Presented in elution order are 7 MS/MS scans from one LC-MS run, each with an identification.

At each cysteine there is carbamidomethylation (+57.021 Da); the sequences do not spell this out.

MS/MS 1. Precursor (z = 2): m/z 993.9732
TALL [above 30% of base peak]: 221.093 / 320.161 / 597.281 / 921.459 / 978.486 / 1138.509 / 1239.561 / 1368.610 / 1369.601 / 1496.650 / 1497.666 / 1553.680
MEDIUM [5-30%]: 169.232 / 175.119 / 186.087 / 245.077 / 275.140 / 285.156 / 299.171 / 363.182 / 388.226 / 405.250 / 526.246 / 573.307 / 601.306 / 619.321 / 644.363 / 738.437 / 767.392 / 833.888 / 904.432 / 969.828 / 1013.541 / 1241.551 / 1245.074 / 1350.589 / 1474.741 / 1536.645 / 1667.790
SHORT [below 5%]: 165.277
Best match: YGVLGQETCGPGGIAYGMR selected as M+1, 99%
Modifications: only the fixed ones
Formula: C85H132N24O27S2
Calculated mass: 1984.9135 Da
Cleavages seen: 14 of 18
Organism: Anaerostipes caccae
Matched peaks:
- y(1) +R, 175.119
- y(3) +GM, 363.182
- y(4) +Y, 526.246
- y(5) +A, 597.281
- y(7) +GI, 767.392
- y(9) +PG, 921.459
- y(10) +G, 978.486
- y(11) +C, 1138.509
- y(12) +T, 1239.561
- y(13) +E, 1368.610
- y(14) +Q, 1496.650
- y(15) +G, 1553.680
- y(16)²⁺ +L, 833.888
- b(2) +YG, 221.093
- b(3) +V, 320.161
- y(9)-NH3, 904.432
- y(13)-H2O, 1350.589
- y(15)-NH3, 1536.645
- b(6)-NH3, 601.306
- int(GQ), 186.087
- int(LGQ), 299.171
- y(14) iso1, 1497.666

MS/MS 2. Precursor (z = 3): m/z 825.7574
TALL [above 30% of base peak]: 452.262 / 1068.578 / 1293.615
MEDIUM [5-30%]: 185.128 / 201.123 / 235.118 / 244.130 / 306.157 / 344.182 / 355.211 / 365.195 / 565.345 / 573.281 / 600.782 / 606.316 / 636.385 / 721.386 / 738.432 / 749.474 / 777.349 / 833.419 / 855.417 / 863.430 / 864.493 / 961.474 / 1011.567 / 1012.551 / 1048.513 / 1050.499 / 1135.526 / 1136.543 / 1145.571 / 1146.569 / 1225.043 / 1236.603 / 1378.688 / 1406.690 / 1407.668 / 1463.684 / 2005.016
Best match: AIYAREEQSSTGLGFDIAIPHAK selected as M+1, 90%
Modifications: none
Formula: C110H172N30O35
Calculated mass: 2473.2601 Da
Cleavages seen: 15 of 22
Organism: Anaerostipes caccae
Matched peaks:
- y(3) +HAK, 355.211
- y(4) +P, 452.262
- y(5) +I, 565.345
- y(6) +A, 636.385
- y(7) +I, 749.474
- y(8) +D, 864.493
- y(9) +F, 1011.567
- y(10) +G, 1068.578
- y(21)²⁺, 1145.571
- b(2) +AI, 185.128
- b(7), 833.419
- b(8) +Q, 961.474
- b(9) +S, 1048.513
- b(10) +S, 1135.526
- b(11) +T, 1236.603
- b(12) +G, 1293.615
- b(13) +L, 1406.690
- b(14) +G, 1463.684
- y(2)-NH3, 201.123
- b(6)-NH3²⁺, 344.182
- b(19)-H2O, 2005.016
- int(PH), 235.118
- int(PHA), 306.157

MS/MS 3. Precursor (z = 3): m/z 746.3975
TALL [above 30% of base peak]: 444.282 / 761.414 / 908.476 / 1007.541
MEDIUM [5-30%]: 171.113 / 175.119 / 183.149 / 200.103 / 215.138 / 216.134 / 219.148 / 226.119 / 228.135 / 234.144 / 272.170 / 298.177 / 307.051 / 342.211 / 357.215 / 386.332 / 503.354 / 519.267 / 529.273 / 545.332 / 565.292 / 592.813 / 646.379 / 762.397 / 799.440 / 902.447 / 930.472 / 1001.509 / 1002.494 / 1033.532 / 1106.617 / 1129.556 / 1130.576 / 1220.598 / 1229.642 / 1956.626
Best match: VKEITGGNMAQVVFDTTPISK selected as M+2, 99%
Modifications: none
Formula: C98H163N25O32S
Calculated mass: 2234.1617 Da
Cleavages seen: 12 of 20
Organism: Anaerostipes caccae
Matched peaks:
- y(2) +SK, 234.144
- y(4) +PI, 444.282
- y(5) +T, 545.332
- y(6) +T, 646.379
- y(7) +D, 761.414
- y(8) +F, 908.476
- y(9) +V, 1007.541
- y(10) +V, 1106.617
- b(3) +VKE, 357.215
- b(8), 799.440
- b(9) +M, 930.472
- b(10) +A, 1001.509
- b(11) +Q, 1129.556
- b(11)²⁺, 565.292
- y(2)-H2O, 216.134
- int(AQ), 200.103
- int(IT), 215.138
- int(QV), 228.135
- int(PIS), 298.177

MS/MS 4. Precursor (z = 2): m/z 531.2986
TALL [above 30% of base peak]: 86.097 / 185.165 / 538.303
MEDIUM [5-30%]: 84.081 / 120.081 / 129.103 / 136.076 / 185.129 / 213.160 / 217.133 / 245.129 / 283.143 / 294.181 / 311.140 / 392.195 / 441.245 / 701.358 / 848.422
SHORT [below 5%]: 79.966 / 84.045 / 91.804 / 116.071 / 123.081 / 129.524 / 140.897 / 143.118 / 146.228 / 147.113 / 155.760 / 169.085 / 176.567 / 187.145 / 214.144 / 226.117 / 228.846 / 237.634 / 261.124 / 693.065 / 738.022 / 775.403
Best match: LVFYPFFK selected as M+1, 99%
Modifications: none
Formula: C58H77N9O10
Calculated mass: 1059.5793 Da
Cleavages seen: 6 of 7
Organism: Anaerostipes caccae
Matched peaks:
- y(1) +K, 147.113
- y(2) +F, 294.181
- y(3) +F, 441.245
- y(4) +P, 538.303
- y(5) +Y, 701.358
- y(6) +F, 848.422
- b(2) +LV, 213.160
- y(1)-H2O, 129.103
- a(2), 185.165
- int(PF-CO), 217.133
- int(PF), 245.129
- int(YP), 261.124
- int(FY-CO), 283.143
- int(FY), 311.140
- int(PFF), 392.195
- immonium K-NH3, 84.081
- immonium L/I, 86.097
- immonium F, 120.081
- immonium Y, 136.076

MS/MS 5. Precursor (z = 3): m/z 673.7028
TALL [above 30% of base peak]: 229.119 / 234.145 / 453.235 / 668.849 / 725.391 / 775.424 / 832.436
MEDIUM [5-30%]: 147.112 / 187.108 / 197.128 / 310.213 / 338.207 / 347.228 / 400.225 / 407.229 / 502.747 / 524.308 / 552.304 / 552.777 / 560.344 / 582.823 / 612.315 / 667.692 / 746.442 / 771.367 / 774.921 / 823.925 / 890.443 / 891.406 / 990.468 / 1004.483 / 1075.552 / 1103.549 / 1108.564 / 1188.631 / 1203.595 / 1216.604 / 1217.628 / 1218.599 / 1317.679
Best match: QLIDVIGDRDFSVNVISK selected as M+1, 90%; or Q[+0.9840]LIDVIGDRDFSVNVISK, 10%
Modifications: none
Formula: C89H148N24O29
Calculated mass: 2017.0844 Da
Cleavages seen: 10 of 17
Organism: Anaerostipes caccae
Matched peaks under the best match:
- y(1) +K, 147.112
- y(2) +S, 234.145
- y(3) +I, 347.228
- y(5) +NV, 560.344
- y(7) +SV, 746.442
- y(10)²⁺ +RDF, 582.823
- y(12)²⁺ +GD, 668.849
- y(13)²⁺ +I, 725.391
- y(14)²⁺ +V, 774.921
- y(15)²⁺ +D, 832.436
- y(15)-NH3²⁺, 823.925
- b(3)-NH3, 338.207
- b(4)-NH3, 453.235
- b(5)-NH3, 552.304
- b(10)-NH3, 1108.564
- precursor-NH3³⁺, 667.692
- int(SV), 187.108
- int(ID), 229.119
- y(14)²⁺ iso1, 775.424

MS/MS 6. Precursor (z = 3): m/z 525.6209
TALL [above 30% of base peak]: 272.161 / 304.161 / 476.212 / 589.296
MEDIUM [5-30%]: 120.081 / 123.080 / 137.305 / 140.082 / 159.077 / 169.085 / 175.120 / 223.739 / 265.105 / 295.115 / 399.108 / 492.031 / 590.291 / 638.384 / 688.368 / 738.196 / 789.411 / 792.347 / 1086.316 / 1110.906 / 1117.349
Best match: TGLIGTIETVIGDER selected as M+1, 99%
Modifications: none
Formula: C67H116N18O25
Calculated mass: 1572.8359 Da
Cleavages seen: 8 of 14
Organism: Anaerostipes caccae
Matched peaks:
- y(1) +R, 175.120
- y(2) +E, 304.161
- y(4) +GD, 476.212
- y(5) +I, 589.296
- y(6) +V, 688.368
- y(7) +T, 789.411
- b(2) +TG, 159.077
- b(3) +L, 272.161
- b(7)-H2O, 638.384

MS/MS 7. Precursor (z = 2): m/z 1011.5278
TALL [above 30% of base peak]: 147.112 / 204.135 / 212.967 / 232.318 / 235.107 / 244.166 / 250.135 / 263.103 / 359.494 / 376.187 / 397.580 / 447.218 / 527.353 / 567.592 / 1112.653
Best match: DFLAEEGFLEIETPILGK selected as M+1, 90%
Modifications: none
Formula: C94H145N19O30
Calculated mass: 2020.0405 Da
Cleavages seen: 7 of 17
Organism: Anaerostipes caccae
Matched peaks:
- y(1) +K, 147.112
- y(2) +G, 204.135
- y(5) +PIL, 527.353
- y(10), 1112.653
- b(2) +DF, 263.103
- b(3) +L, 376.187
- b(4) +A, 447.218
- a(2), 235.107

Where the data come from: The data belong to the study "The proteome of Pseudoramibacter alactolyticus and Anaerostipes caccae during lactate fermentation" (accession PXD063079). Organisms in this study: Anaerostipes caccae and Pseudoramibacter alactolyticus. Recorded for this sample: material: cells; time: mid-exponential phase. The digesting enzyme was trypsin. The instrument in this experiment was Q Exactive; ions were fragmented by HCD.